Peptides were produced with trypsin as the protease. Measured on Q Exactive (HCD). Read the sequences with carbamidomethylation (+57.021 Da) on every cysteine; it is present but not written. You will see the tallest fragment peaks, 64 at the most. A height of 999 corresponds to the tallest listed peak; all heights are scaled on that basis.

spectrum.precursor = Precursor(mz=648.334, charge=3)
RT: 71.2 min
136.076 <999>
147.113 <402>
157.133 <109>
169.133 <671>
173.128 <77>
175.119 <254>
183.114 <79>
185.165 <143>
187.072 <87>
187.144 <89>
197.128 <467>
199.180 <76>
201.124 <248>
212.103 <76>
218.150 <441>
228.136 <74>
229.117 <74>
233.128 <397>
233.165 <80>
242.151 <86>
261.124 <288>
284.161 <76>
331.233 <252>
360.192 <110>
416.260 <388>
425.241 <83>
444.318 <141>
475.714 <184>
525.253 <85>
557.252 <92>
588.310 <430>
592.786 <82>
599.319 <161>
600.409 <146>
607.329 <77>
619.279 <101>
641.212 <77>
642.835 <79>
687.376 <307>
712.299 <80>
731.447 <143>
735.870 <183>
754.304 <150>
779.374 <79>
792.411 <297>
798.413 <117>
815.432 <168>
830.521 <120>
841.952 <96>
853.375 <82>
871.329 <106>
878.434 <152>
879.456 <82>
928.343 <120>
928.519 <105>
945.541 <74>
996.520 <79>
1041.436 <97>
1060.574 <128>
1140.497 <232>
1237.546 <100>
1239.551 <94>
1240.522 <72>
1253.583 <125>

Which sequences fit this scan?
* YPVIGESHDDVMGVLLAK, probability 0.99

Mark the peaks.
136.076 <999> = Y immonium
147.113 <402> = y1+
157.133 <109> = ?
169.133 <671> = internal-PV-CO
173.128 <77> = ?
175.119 <254> = ?
183.114 <79> = ?
185.165 <143> = ?
187.072 <87> = internal-GE
187.144 <89> = ?
197.128 <467> = internal-PV
199.180 <76> = ?
201.124 <248> = y2-NH3+
212.103 <76> = ?
218.150 <441> = y2+
228.136 <74> = ?
229.117 <74> = ?
233.128 <397> = a2+
233.165 <80> = ?
242.151 <86> = ?
261.124 <288> = b2+
284.161 <76> = ?
331.233 <252> = y3+
360.192 <110> = b3+
416.260 <388> = ?
425.241 <83> = ?
444.318 <141> = y4+
475.714 <184> = ?
525.253 <85> = ?
557.252 <92> = b10++
588.310 <430> = ?
592.786 <82> = ?
599.319 <161> = y11++
600.409 <146> = y6+
607.329 <77> = ?
619.279 <101> = ?
641.212 <77> = ?
642.835 <79> = y12++
687.376 <307> = ?
712.299 <80> = ?
731.447 <143> = y7+
735.870 <183> = y14++
754.304 <150> = ?
779.374 <79> = ?
792.411 <297> = y15++
798.413 <117> = ?
815.432 <168> = ?
830.521 <120> = y8+
841.952 <96> = y16++
853.375 <82> = ?
871.329 <106> = ?
878.434 <152> = ?
879.456 <82> = ?
928.343 <120> = ?
928.519 <105> = y9-NH3+
945.541 <74> = y9+
996.520 <79> = ?
1041.436 <97> = ?
1060.574 <128> = y10+
1140.497 <232> = ?
1237.546 <100> = ?
1239.551 <94> = ?
1240.522 <72> = ?
1253.583 <125> = ?

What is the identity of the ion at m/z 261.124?
Identity of m/z 261.124: b2+ - the first 2 residues (YP), charge 1+.